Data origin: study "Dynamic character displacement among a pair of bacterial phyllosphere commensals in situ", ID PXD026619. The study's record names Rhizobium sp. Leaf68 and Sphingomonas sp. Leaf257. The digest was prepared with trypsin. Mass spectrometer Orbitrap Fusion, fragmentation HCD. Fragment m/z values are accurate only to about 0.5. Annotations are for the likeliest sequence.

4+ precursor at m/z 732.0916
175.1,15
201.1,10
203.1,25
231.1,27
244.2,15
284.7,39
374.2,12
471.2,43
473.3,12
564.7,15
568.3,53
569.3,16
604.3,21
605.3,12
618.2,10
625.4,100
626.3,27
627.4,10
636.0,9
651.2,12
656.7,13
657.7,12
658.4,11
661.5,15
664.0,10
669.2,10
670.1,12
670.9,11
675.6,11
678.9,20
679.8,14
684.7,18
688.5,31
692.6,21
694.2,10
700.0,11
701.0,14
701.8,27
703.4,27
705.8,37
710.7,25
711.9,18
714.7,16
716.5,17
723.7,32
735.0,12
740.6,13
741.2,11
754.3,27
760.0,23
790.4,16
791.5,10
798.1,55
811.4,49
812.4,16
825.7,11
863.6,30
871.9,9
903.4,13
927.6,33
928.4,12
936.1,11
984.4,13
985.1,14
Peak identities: 175.1 [y1 +R]; 374.2 [y3 +AQ]; 471.2 [y4 +P]; 568.3 [y5 +P]; 284.7 [y5++]; 625.4 [y6 +G]; 754.3 [y7 +E]; 811.4 [y8 +G]; 231.1 [b2 +TE]; 675.6 [b11++]; 798.1 [b14++ +GGM]; 863.6 [b15++ +M]; 927.6 [b16++ +Q]; 984.4 [b17++ +N]; 705.8 [b18+++ +M[Oxidation]]; 203.1 [a2]; 569.3 [y5 M+1]; 626.3 [y6 M+1]; 812.4 [y8 M+1]
Top hit: TEEGKIYQRPFGGMMQNM[Oxidation]GEGPPAQR (probable)
PTMs: oxidation on M18
Formula: C123H193N37O40S3
Explained intensity: 48%
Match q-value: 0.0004
Stretches of unproven order: T1-E2, E3-F11, G12-M14, A24-Q25